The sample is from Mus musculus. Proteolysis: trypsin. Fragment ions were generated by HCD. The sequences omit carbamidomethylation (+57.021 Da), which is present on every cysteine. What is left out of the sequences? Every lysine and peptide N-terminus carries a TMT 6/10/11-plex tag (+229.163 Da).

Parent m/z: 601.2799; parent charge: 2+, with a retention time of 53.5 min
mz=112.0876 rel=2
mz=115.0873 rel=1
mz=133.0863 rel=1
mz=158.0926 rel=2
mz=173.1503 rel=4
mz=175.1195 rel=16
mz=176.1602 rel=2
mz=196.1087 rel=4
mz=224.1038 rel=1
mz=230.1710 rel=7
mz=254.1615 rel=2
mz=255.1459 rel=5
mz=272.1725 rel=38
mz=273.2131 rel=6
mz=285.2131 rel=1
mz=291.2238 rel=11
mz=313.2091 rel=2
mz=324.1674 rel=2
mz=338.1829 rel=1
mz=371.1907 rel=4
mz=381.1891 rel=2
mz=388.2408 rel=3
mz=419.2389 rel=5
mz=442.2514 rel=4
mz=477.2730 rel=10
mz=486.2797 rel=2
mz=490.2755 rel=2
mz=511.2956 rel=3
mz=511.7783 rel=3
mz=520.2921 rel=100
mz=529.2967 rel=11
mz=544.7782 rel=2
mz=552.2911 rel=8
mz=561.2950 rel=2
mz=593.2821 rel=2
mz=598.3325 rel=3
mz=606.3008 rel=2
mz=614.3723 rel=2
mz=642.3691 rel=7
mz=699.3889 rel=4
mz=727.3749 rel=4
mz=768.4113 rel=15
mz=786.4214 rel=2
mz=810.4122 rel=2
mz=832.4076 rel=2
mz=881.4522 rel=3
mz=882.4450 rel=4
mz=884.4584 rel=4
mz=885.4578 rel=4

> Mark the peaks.
272.1725: y2
175.1195: y1
552.2911: precursor-H3PO4(2+)
230.1710: cleaved tag
642.3691: b4-CH4SO
255.1459: y2-NH3
442.2514: b2-CH4SO
727.3749: y7-H3PO4
699.3889: b5-CH4SO
598.3325: y6-H3PO4
511.2956: y5-H3PO4
158.0926: y1-NH3
832.4076: b6-H3PO4
254.1615: y2-H2O
112.0876: imm. R-NH3
593.2821: b3

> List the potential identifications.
{"M(+15.99)ESLGS(+79.97)PR": "very high"}

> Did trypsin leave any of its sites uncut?
Zero missed sites.